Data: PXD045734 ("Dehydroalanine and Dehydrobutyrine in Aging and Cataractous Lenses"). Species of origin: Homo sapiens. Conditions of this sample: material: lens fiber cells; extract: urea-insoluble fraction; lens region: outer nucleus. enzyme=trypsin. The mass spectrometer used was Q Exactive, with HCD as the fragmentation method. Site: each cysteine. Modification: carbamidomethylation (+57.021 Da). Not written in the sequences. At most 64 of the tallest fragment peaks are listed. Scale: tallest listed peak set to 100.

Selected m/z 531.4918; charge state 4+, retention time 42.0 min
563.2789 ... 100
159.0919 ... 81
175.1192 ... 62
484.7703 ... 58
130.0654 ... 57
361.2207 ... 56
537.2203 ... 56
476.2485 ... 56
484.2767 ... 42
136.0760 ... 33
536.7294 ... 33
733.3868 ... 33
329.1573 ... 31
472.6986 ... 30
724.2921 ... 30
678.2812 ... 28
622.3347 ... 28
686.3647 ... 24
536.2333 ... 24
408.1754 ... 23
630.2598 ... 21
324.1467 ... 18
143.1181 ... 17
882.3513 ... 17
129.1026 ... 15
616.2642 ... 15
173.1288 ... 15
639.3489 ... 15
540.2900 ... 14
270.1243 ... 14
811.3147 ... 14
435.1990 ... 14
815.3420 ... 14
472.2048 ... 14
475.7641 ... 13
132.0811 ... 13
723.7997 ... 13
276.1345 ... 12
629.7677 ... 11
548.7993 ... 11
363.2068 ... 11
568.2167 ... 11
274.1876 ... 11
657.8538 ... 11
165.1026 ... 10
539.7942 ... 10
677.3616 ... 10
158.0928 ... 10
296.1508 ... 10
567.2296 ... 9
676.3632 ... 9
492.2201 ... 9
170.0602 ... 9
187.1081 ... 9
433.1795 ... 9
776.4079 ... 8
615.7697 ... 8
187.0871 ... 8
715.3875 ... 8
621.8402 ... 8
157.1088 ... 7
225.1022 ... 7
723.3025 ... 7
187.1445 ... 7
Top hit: RGDYADHQQ[+0.9840]WMGLSDSVR as its M+1 isotope
Certainty: 0.50
Close rivals: RGDYADHQ[+0.9840]QWMGLSDSVR as its M+1 isotope - 0.35; RGDYADHQ[+0.9840]Q[+0.9840]WMGLSDSVR - 0.05
The extra dalton could be deamidation or an isotope peak.
Protein's organism: Homo sapiens
Neutral mass: 2121.938 Da (M+1 peak)
Peak assignments (first sequence): y(1) = 175.12; y(2) = 274.19; y(3) = 361.22; y(4) = 476.25; y(5) = 563.28; y(6) = 676.36; y(7) = 733.39; b(3) = 329.16; b(4) = 492.22; b(6) = 678.28; b(7) = 815.34; b(7)++ = 408.18; b(8)++ = 472.20; b(9)++ = 536.73; b(10)++ = 629.77; b(12)++ = 723.80; y(1)-H2O = 157.11; y(1)-NH3 = 158.09; internal SV = 187.11; immonium Y = 136.08; immonium W = 159.09; y(6) 13C = 677.36